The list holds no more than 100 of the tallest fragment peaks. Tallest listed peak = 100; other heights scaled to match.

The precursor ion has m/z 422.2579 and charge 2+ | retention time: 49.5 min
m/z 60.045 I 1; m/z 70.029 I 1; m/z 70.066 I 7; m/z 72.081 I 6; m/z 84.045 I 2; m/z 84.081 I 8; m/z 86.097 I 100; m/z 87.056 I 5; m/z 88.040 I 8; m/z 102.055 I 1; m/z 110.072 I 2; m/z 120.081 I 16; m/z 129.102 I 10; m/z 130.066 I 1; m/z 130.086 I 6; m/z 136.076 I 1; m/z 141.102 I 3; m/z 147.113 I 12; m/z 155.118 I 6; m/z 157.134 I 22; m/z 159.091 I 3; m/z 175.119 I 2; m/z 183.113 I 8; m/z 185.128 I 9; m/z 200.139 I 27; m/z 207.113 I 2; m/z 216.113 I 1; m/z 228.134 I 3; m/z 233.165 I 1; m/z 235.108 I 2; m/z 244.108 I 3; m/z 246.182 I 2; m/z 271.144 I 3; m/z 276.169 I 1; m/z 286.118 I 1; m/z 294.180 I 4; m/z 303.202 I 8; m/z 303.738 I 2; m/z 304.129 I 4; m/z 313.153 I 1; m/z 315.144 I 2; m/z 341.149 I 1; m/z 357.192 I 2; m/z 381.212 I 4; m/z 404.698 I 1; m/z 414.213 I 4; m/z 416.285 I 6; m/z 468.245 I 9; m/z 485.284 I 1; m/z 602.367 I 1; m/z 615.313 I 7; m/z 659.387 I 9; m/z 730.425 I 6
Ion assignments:
86.097	immonium L/I
157.134	a2
147.113	y1
129.102	y1-H2O
659.387	y6
185.128	b2
303.202	y3
84.081	immonium K-NH3
130.086	y1-NH3
730.425	y7
72.081	immonium V
416.285	y4
414.213	int. GWLG
244.108	int. GW
159.091	immonium W
315.144	int. AGW
357.192	int. GWL
246.182	y2
216.113	int. GW-CO
602.367	y5
Interpretation: LAGWLGVK [99%]
Formula: C41H66N10O9; Calculated mass: 842.5014 Da; Mass error: -0.2 ppm; Backbone bonds with an ion: 7 of 7; Measured neutral mass: 842.501 Da; Order not shown by the fragments: none

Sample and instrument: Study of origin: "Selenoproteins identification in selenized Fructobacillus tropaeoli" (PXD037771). Species of origin: Fructobacillus tropaeoli. Cell-free extract separated by SEC (Superdex 200) with ICP-MS detection of Se; main peak collected, reduced (DTT), alkylated (iodoacetamide), trypsin digested on filter; nanoLC C18 90 min gradient, Q Exactive HF MS/MS. Recorded for this sample: strain: CRL 2034; material: cell-free extract; medium: MRSf; time: 24 h growth; extract: size-exclusion chromatography selenium peak fraction, trypsin digest. The protein sample was treated with trypsin for digestion. Measured on Q Exactive HF (HCD).